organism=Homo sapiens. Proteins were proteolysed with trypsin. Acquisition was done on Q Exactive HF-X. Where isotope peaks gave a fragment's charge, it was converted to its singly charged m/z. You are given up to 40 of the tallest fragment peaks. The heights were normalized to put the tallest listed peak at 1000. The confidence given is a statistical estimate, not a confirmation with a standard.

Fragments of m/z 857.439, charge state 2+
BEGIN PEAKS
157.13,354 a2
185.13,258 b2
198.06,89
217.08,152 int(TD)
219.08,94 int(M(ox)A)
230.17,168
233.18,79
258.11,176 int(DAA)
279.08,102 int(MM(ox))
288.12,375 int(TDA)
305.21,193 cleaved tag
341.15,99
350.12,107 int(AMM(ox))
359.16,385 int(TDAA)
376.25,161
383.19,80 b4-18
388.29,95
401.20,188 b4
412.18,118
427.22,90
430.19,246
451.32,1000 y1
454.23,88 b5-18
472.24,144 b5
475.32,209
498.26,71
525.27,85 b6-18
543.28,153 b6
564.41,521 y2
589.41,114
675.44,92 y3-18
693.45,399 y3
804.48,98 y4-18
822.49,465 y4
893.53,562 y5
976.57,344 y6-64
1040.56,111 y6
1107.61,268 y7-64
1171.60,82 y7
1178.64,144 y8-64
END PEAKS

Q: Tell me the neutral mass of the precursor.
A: 1712.863 Da; that is (m/z − 1.00728) times 2.

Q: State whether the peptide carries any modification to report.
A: Yes, it bears oxidation on M8 and a TMTpro tag on K13.

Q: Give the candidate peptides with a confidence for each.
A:
1) AITDAAMM(ox)AEELK(tmtpro) (95%)

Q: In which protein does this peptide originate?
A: Myosin-2 (MYH2, Q9UKX2), residues 1764 to 1776; number of other genes with the same peptide: 8.